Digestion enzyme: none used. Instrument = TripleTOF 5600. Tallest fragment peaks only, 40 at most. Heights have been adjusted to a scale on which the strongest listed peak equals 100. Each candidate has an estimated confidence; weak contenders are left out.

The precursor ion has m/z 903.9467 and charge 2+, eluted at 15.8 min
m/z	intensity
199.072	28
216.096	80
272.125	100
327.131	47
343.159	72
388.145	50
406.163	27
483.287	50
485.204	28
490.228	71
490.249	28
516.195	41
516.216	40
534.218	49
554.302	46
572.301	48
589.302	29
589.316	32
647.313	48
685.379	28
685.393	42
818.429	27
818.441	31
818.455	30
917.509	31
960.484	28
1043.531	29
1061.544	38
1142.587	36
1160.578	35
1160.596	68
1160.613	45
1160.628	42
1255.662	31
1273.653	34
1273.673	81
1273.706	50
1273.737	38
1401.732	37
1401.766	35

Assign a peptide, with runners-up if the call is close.
GDVAFVKDQTVIQNTDG
P(correct): 99%
Other contenders: -

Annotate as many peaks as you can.
272.13: b3, 343.16: b4, 388.15: y4-H2O, 406.16: y4, 490.23: b5, 516.20: y5-H2O, 534.22: y5, 589.30: b6, 960.48: b9, 1043.53: b10-H2O, 1061.54: b10, 1142.59: b11-H2O, 1160.60: b11, 1255.66: b12-H2O, 1273.67: b12, 1401.73: b13

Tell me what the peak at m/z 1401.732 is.
You are looking at b13 at m/z 1401.732, which corresponds to the first 13 residues (GDVAFVKDQTVIQ), charge 1+.

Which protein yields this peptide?
Serotransferrin (TF, Q29443, Bos taurus), residues 554 to 570.

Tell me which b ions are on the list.
b3, b4, b5, b6, b9, b10, b11, b12 and b13.